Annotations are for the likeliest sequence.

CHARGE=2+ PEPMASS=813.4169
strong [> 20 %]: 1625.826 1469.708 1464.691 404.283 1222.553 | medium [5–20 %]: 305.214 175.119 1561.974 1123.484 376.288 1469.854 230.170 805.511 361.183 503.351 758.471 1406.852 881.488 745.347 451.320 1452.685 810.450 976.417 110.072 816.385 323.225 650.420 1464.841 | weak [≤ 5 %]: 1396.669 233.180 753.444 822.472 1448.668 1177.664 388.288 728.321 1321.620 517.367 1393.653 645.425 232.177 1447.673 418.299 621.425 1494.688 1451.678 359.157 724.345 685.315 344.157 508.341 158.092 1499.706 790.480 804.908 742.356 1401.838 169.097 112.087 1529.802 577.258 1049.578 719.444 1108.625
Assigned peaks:
| m/z | ion |
|---|---|
| 175.119 | y1 +R |
| 361.183 | y3 +GE |
| 577.258 | y5 +SE |
| 745.347 | y7 +PA |
| 816.385 | y8 +A |
| 976.417 | y9 +C(+57.02) |
| 1123.484 | y10 +F |
| 1222.553 | y11 +V |
| 404.283 | b1 +(+304.21)-V |
| 503.351 | b2 +V |
| 650.420 | b3 +F |
| 810.450 | b4 +C(+57.02) |
| 881.488 | b5 +A |
| 1049.578 | b7 +PA |
| 158.092 | y1-17 |
| 344.157 | y3-17 |
| 728.321 | y7-17 |
| 376.288 | a1 |
| 804.908 | parent-17^2 |
| 1625.826 | parent |
| 112.087 | imm. R-17 |
| 305.214 | intact tag |
Call: (+304.21)-VVFC(+57.02)APASEGER, 99%
Precursor error: -0.7 ppm | Share of listed intensity explained: 48% | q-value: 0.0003 | Source protein: 17-beta-hydroxysteroid dehydrogenase 14 (LOC103058978, A0A9F2WI73) | Location: 36-47 | Measured neutral mass: 1624.819 Da | Order not shown by the fragments: P6-A7, S8-E9, G10-E11

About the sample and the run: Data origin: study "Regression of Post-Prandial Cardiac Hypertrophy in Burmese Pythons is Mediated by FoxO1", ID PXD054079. Derived from Python bivittatus. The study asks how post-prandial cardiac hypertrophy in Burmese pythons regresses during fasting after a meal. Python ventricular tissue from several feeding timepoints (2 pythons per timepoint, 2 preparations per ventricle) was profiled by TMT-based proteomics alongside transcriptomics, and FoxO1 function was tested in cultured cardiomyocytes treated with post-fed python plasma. Sample conditions: material: heart ventricle tissue; mixed: pooled feeding timepoints (TMT multiplex). The digestion used trypsin. The instrument in this experiment was Q Exactive HF-X. Note that fragments of known charge are reported as if singly charged.